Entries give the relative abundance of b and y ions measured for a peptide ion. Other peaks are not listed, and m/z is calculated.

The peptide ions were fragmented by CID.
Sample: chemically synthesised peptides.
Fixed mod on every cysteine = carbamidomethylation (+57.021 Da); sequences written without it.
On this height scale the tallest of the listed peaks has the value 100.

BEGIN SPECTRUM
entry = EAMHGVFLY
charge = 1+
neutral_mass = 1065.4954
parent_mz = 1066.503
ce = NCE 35
#mass,norm. int.,label
469.186,6,b4
526.208,10,b5
598.324,1,y5
625.276,42,b6
735.382,20,y6
772.345,49,b7
866.423,7,y7
885.429,100,b8
937.460,3,y8
END SPECTRUM

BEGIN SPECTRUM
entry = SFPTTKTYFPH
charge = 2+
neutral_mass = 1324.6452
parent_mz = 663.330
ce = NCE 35
#mass,norm. int.,label
235.108,5,b2
253.130,6,y2
400.198,2,y3
497.753,2,y8(2+)
537.269,14,b9(2+)
546.280,100,y9(2+)
563.261,2,y4
619.814,2,y10(2+)
792.404,3,y6
893.452,4,y7
926.462,2,b8
994.499,3,y8
1073.530,10,b9
1091.552,10,y9
1170.583,2,b10
END SPECTRUM

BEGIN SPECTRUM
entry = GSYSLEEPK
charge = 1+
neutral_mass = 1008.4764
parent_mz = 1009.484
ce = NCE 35
#mass,norm. int.,label
308.124,4,b3
373.208,37,y3
395.156,10,b4
502.251,55,y4
508.240,14,b5
615.335,45,y5
637.283,22,b6
702.367,82,y6
766.325,100,b7
863.378,10,b8
865.430,39,y7
952.462,6,y8
END SPECTRUM

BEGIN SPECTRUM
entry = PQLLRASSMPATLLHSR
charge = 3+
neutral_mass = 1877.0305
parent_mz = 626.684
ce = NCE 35
#mass,norm. int.,label
226.119,14,b2
256.651,3,y4(2+)
262.151,10,y2
313.193,3,y5(2+)
339.203,12,b3
340.216,3,b6(2+)
363.716,17,y6(2+)
383.732,3,b7(2+)
399.210,47,y3
427.248,19,b8(2+)
447.761,100,y8(2+)
452.287,10,b4
492.768,17,b9(2+)
512.294,64,y4
513.282,33,y9(2+)
541.295,29,b10(2+)
556.798,5,y10(2+)
576.813,24,b11(2+)
600.314,24,y11(2+)
608.388,98,b5
635.832,2,y12(2+)
679.425,5,b6
683.879,14,b13(2+)
713.883,5,y13(2+)
726.426,53,y6
740.421,10,b14(2+)
766.457,7,b7
770.425,21,y14(2+)
797.463,31,y7
808.951,26,b15(2+)
826.967,97,y15(2+)
852.467,5,b16(2+)
853.489,31,b8
890.996,26,y16(2+)
894.516,88,y8
984.530,81,b9
1025.556,7,y9
1112.588,3,y10
1152.619,7,b11
END SPECTRUM

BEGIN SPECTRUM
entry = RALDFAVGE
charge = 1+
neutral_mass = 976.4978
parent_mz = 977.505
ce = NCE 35
#mass,norm. int.,label
341.230,3,b3
456.257,100,b4
603.325,6,b5
674.362,5,b6
750.367,2,y7
773.430,9,b7
830.452,15,b8
END SPECTRUM

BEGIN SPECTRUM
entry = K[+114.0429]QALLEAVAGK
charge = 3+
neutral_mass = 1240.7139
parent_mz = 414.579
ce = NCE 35
#mass,norm. int.,label
147.113,2,y1
186.106,2,b2(2+)
187.624,2,y4(2+)
204.134,9,y2
223.142,6,y5(2+)
275.171,25,y3
278.166,15,b4(2+)
287.663,10,y6(2+)
334.708,42,b5(2+)
344.205,24,y7(2+)
371.204,9,b2
374.240,34,y4
399.229,37,b6(2+)
400.747,3,y8(2+)
434.748,22,b7(2+)
436.266,3,y9(2+)
442.241,7,b3
445.277,47,y5
484.282,21,b8(2+)
500.295,100,y10(2+)
519.801,14,b9(2+)
548.311,2,b10(2+)
555.325,36,b4
574.320,46,y6
668.409,15,b5
687.404,12,y7
797.452,3,b6
868.489,2,b7
END SPECTRUM

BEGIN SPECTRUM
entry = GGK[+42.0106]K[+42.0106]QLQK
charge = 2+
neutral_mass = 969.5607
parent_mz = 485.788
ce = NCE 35
#mass,norm. int.,label
147.113,17,y1
258.661,1,y4(2+)
275.171,24,y2
285.156,67,b3
388.255,31,y3
412.735,2,b7(2+)
428.766,63,y6(2+)
455.261,39,b4
457.277,10,y7(2+)
516.314,46,y4
583.320,20,b5
686.420,100,y5
696.404,41,b6
824.462,80,b7
856.525,1,y6
END SPECTRUM

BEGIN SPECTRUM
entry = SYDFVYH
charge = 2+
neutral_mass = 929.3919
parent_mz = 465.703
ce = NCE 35
#mass,norm. int.,label
251.103,32,b2
319.140,8,y2
366.130,17,b3
418.208,7,y3
422.187,4,y6(2+)
513.198,3,b4
565.277,19,y4
612.266,3,b5
680.304,100,y5
END SPECTRUM

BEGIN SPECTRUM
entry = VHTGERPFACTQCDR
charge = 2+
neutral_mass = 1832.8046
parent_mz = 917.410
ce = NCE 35
#mass,norm. int.,label
290.146,1,y2
338.182,6,b3
450.177,3,y3
524.246,9,b5
577.740,3,y9(2+)
578.235,4,y4
628.796,3,b11(2+)
655.790,26,y10(2+)
679.283,12,y5
680.347,42,b6
748.822,13,y12(2+)
777.400,6,b7
799.346,10,y13(2+)
830.354,10,b14(2+)
839.313,20,y6
867.875,10,y14(2+)
910.351,7,y7
924.469,6,b8
995.506,12,b9
1057.419,6,y8
1154.472,94,y9
1155.536,52,b10
1256.584,6,b11
1310.573,4,y10
1384.643,7,b12
1544.673,3,b13
1659.700,100,b14
END SPECTRUM

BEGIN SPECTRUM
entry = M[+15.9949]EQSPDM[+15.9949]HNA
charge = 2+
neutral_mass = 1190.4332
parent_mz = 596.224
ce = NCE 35
#mass,norm. int.,label
277.085,33,b2
341.157,6,y3
350.640,8,y6(2+)
394.156,13,y7(2+)
405.144,24,b3
458.185,5,y8(2+)
488.192,8,y4
492.176,55,b4
551.700,20,b9(2+)
700.272,100,y6
704.256,8,b6
787.304,53,y7
851.291,7,b7
915.362,28,y8
988.350,10,b8
END SPECTRUM

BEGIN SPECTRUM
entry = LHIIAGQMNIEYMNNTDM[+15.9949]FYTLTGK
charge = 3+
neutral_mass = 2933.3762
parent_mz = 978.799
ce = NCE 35
#mass,norm. int.,label
305.182,23,y3
364.234,13,b3
418.266,20,y4
477.318,20,b4
489.763,7,b9(2+)
519.314,63,y5
546.305,10,b10(2+)
548.355,30,b5
596.781,10,y10(2+)
610.826,23,b11(2+)
653.803,10,y11(2+)
682.377,47,y6
692.358,27,b12(2+)
710.824,27,y12(2+)
733.436,17,b7
757.878,17,b13(2+)
776.345,3,y13(2+)
814.900,30,b14(2+)
829.445,30,y7
857.876,40,y14(2+)
864.476,27,b8
871.921,23,b15(2+)
922.398,50,y15(2+)
1035.961,10,y17(2+)
1053.476,23,b18(2+)
1091.508,93,y9
1101.481,13,y18(2+)
1127.010,13,b19(2+)
1192.555,60,y10
1194.021,27,y20(2+)
1208.542,60,b20(2+)
1220.646,63,b11
1229.540,23,y21(2+)
1259.066,50,b21(2+)
1306.598,83,y11
1366.132,100,b23(2+)
1383.709,20,b12
1394.643,13,b24(2+)
1420.641,37,y12
1514.749,30,b13
1551.682,13,y13
1628.792,13,b14
1714.745,7,y14
1843.788,7,y15
END SPECTRUM

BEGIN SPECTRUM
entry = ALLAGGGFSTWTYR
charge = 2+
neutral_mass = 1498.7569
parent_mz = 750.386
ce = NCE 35
#mass,norm. int.,label
298.213,19,b3
338.182,18,y2
369.250,14,b4
426.271,9,b5
439.230,28,y3
480.732,2,y7(2+)
483.293,8,b6
540.314,10,b7
566.265,8,y10(2+)
601.783,22,y11(2+)
625.309,29,y4
658.325,93,y12(2+)
687.382,35,b8
714.867,10,y13(2+)
726.357,29,y5
774.414,7,b9
813.389,73,y6
875.462,8,b10
960.457,30,y7
1017.479,35,y8
1061.542,11,b11
1074.500,46,y9
1131.522,100,y10
1162.589,10,b12
1202.559,45,y11
1315.643,6,y12
1325.652,4,b13
END SPECTRUM

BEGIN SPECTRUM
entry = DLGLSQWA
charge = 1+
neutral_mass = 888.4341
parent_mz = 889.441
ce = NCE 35
#mass,norm. int.,label
276.134,2,y2
286.140,3,b3
399.224,5,b4
404.193,3,y3
486.256,2,b5
491.225,8,y4
604.309,2,y5
614.314,22,b6
661.330,8,y6
800.394,100,b7
END SPECTRUM